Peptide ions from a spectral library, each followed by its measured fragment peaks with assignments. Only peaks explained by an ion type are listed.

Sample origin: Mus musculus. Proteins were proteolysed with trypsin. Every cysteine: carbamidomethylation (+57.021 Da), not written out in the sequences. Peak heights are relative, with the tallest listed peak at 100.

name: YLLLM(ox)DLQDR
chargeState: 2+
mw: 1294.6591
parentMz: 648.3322
| mz | Intensity (%) | annotation |
| ---: | ---: | ---: |
| 277.155 | 14 | b2 |
| 340.256 | 7 | int(LLL) |
| 390.238 | 10 | b3 |
| 531.287 | 8 | y4 |
| 616.332 | 15 | prec-CH4SO++ |
| 629.294 | 5 | y5-NH3 |
| 646.316 | 21 | y5 |
| 793.340 | 32 | y6 |
| 906.426 | 100 | y7 |
| 1002.482 | 3 | y8-NH3 |
| 1019.509 | 26 | y8 |
Est. probability: 99%